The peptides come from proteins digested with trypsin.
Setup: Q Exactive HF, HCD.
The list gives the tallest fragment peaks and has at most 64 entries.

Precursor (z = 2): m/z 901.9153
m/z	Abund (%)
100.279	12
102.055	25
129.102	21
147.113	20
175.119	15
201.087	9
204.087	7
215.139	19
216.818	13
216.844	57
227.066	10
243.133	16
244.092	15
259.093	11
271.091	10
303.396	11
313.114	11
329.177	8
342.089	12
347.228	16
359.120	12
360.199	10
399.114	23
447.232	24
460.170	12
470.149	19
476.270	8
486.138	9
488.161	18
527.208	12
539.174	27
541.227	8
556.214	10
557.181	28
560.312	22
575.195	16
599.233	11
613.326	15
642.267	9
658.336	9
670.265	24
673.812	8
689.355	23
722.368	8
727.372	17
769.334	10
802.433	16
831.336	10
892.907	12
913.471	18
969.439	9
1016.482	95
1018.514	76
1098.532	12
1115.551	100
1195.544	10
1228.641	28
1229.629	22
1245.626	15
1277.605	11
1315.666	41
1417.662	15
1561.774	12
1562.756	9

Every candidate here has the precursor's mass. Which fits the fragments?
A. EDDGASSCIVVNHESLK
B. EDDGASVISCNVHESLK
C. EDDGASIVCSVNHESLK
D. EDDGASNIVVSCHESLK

C, peptide EDDGASIVCSVNHESLK.

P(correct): 0.99
Interpreted peaks: a1 102.055 | y1-H2O 129.102 | y1 147.113 | b2-H2O 227.066 | int. DGA 244.092 | b3-H2O 342.089 | y3 347.228 | int. DDGA 359.120 | b4-H2O 399.114 | a5 460.170 | b5-H2O 470.149 | y4 476.270 | b5 488.161 | b6-H2O 557.181 | b6 575.195 | y5 613.326 | y12²⁺ 658.336 | b7-H2O 670.265 | y14²⁺ 722.368 | y6 727.372 | b8-H2O 769.334 | p-H2O²⁺ 892.907 | y8 913.471 | y9 1016.482 | y10-NH3 1098.532 | y10 1115.551 | y11 1228.641 | y12 1315.666